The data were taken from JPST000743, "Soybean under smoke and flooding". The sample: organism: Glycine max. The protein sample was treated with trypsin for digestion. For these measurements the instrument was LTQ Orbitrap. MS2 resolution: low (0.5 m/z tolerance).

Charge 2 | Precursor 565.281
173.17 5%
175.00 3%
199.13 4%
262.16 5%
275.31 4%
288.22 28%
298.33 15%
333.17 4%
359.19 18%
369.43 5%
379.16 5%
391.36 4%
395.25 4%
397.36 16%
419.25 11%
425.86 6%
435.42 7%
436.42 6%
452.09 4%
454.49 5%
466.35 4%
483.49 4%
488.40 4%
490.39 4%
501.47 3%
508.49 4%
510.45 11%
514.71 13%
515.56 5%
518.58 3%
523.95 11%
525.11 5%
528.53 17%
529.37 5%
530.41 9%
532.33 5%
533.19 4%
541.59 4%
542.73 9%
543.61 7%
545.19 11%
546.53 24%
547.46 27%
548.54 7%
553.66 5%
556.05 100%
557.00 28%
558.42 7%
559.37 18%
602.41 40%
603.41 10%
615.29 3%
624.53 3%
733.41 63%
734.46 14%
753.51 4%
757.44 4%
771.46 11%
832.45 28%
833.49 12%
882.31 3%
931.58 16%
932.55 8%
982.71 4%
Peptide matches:
  TPVVMGGEPDK [secure]
Modifications: none | Chemical formula: C48H80N12O17S | Theoretical neutral mass: 1128.5485 Da | Intensity explained: 55% | Cleavages seen: 7 of 10 | Order not fixed by the main ion series: T1-P2, D10-K11
Assigned peaks:
ion	m/z
b2	199.13
y2	262.16
b3	298.33
y3	359.19
a4	369.43
b4	397.36
y9++	466.35
y4	488.40
b5-H2O	510.45
b5	528.53
b5 isotope	529.37
p-H2O++	556.05
y6	602.41
y6 isotope	603.41
y7	733.41
y7 isotope	734.46
b8-H2O	753.51
b8	771.46
y8	832.45
y8 isotope	833.49
y9	931.58
y9 isotope	932.55